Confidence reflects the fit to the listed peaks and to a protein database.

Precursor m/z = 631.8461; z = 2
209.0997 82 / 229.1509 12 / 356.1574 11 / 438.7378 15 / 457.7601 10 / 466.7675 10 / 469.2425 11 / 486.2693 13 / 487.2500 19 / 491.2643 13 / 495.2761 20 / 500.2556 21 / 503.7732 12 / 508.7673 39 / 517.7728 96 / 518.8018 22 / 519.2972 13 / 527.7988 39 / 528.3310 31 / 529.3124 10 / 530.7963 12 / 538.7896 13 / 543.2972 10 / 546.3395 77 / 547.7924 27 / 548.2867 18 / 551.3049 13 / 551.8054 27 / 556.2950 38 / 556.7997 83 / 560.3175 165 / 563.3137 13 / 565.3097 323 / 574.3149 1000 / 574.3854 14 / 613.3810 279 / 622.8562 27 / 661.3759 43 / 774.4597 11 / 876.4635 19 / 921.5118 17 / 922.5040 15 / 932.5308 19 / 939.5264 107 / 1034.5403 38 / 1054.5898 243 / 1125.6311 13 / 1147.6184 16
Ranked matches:
1. HAPGKGLSQSALP, firm
Modifications: none | Precursor error: -0.2 ppm | Bonds covered: 8 of 12 | Protein match: Small ribosomal subunit protein uS15 (RPS13, P62277) | Protein positions: 5-17 | Observed mass: 1261.678 Da | Stretches of unproven order: P3-K5, S8-Q9, S10-A11
Labelled peaks:
229.1509,y2
1054.5898,y11
527.7988,y11²⁺
1125.6311,y12
563.3137,y12²⁺
209.0997,b2
491.2643,b5
548.2867,b6
661.3759,b7
876.4635,b9
438.7378,b9²⁺
1034.5403,b11
517.7728,b11²⁺
1147.6184,b12
574.3149,b12²⁺
939.5264,y10-H2O
518.8018,y11-H2O²⁺
508.7673,b11-H2O²⁺
565.3097,b12-H2O²⁺

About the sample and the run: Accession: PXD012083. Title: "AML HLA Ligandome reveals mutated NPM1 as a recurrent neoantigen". Sample source (organism): Homo sapiens. The sample: material: peripheral blood mononuclear cells; clinical group: acute myeloid leukemia; extract: HLA-bound peptides (immunoprecipitation). Peptides analyzed as is, no protease digest. MS2 fragmentation method: CID.